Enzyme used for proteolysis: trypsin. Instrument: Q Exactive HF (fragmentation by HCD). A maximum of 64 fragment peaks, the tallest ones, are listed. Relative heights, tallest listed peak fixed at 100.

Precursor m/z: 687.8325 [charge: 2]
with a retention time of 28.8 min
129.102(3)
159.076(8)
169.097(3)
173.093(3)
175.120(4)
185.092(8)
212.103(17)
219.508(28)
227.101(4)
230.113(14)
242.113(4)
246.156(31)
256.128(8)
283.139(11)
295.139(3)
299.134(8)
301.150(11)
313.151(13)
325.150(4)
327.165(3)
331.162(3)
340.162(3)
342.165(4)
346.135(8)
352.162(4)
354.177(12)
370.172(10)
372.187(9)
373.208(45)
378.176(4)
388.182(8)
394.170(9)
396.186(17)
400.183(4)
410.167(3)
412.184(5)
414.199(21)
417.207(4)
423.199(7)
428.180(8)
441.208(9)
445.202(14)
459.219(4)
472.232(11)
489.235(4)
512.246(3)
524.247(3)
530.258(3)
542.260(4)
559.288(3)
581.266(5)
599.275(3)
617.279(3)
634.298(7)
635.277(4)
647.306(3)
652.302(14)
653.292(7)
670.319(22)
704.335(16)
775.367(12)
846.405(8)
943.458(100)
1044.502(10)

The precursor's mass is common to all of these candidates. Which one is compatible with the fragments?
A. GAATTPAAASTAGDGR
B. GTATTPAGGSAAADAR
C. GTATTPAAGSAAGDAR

Candidate C: GTATTPAAGSAAGDAR. Matched b and y ions: 2 for A, 11 for B and 14 for C.

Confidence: 99%
Fragment assignments: 159.076 = b2; 169.097 = internal-PA; 173.093 = internal-TA; 175.120 = y1; 212.103 = b3-18; 230.113 = b3; 246.156 = y2; 313.151 = b4-18; 331.162 = b4; 388.182 = y9^2; 414.199 = b5-18; 472.232 = y11^2; 489.235 = y5; 542.260 = y6-18; 647.306 = y7; 704.335 = y8; 775.367 = y9; 846.405 = y10; 943.458 = y11; 1044.502 = y12